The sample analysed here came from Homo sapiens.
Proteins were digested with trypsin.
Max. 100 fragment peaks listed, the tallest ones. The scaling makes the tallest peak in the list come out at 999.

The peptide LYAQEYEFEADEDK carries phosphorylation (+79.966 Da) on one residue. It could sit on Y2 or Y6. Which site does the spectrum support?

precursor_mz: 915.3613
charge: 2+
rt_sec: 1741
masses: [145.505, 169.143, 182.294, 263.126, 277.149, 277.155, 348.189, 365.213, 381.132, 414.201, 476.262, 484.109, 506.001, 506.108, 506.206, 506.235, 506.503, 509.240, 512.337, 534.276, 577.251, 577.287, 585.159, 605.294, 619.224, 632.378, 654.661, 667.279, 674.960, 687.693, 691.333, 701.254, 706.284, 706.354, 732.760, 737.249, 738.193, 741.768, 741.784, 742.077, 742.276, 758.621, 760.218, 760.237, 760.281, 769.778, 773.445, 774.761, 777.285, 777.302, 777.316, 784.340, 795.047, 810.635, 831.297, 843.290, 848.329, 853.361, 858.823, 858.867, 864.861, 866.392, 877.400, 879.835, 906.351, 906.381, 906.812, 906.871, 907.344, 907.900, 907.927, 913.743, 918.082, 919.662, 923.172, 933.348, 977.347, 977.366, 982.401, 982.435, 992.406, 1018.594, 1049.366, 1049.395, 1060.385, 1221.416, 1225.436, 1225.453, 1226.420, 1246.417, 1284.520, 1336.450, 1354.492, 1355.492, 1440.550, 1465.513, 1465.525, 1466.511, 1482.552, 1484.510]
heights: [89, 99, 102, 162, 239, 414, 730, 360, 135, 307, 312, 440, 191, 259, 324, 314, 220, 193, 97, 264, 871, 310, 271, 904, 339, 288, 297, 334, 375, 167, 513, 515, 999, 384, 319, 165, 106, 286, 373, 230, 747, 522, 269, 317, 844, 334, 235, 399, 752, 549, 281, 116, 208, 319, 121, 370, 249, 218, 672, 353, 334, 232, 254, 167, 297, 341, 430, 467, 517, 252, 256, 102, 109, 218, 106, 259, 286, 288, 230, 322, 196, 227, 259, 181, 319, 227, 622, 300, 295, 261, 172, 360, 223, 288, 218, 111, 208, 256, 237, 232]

It sits on Y6: LYAQEY[Phospho]EFEADEDK. The observation of b3 at 348.189, b5 at 605.294 and y12++ at 777.285 is consistent with Y6 and inconsistent with Y2.

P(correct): 99%
Fragment matches: b2 (277.155), b3 (348.189), y4 (506.206), y5 (577.251), b5 (605.294), y6 (706.284), y11-H2O++ (732.760), y11++ (741.768), y12++ (777.285), b6-NH3 (831.297), b6 (848.329), y7 (853.361), y13++ (858.823), parent-H2O++ (906.351), b7 (977.366), y8 (982.401), y9 (1225.436), y10-H2O (1336.450), y10 (1354.492), y10 13C (1355.492), y11-NH3 (1465.513), y11 (1482.552)